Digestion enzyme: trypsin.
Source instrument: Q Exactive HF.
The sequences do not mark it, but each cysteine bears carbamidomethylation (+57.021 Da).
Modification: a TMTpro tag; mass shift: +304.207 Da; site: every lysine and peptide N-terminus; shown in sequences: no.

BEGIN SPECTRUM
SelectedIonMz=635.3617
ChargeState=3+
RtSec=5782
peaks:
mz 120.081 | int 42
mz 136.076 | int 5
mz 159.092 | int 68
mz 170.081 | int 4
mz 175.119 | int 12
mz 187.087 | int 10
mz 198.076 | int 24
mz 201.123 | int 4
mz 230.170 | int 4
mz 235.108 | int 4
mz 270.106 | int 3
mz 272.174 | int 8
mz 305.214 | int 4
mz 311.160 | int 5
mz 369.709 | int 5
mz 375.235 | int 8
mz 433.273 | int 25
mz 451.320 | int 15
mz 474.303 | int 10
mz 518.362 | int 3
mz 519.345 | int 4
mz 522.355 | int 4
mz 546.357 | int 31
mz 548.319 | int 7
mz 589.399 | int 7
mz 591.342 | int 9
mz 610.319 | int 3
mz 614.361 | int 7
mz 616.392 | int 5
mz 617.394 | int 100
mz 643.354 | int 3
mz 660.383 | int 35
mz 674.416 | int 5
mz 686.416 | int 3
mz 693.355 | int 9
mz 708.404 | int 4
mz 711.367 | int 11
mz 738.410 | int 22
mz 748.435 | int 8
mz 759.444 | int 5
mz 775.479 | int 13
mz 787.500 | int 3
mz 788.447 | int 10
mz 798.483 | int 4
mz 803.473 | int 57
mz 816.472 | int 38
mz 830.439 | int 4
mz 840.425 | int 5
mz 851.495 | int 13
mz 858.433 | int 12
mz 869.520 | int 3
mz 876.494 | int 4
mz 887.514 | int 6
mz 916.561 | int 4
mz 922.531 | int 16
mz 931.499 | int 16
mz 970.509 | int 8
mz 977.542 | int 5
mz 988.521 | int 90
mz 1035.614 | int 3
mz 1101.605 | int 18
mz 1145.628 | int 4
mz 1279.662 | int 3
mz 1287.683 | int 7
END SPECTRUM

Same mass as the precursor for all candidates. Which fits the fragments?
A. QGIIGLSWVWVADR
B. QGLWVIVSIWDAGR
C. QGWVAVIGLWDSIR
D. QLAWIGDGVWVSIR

D
Ion matches (b and y): 2 for A, 2 for B, 3 for C and 16 for D.

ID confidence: almost certain, 99%
What each peak is: [(175.119, "y1"), (375.235, "y3"), (474.303, "y4"), (660.383, "y5"), (759.444, "y6"), (816.472, "y7"), (931.499, "y8"), (988.521, "y9"), (1101.605, "y10"), (1287.683, "y11"), (433.273, "b1"), (546.357, "b2"), (617.394, "b3"), (803.473, "b4"), (916.561, "b5"), (1145.628, "b8"), (643.354, "y5-NH3"), (970.509, "y9-H2O"), (518.362, "a2"), (589.399, "a3"), (775.479, "a4"), (201.123, "internal SI"), (159.092, "immonium W"), (305.214, "cleaved tag")]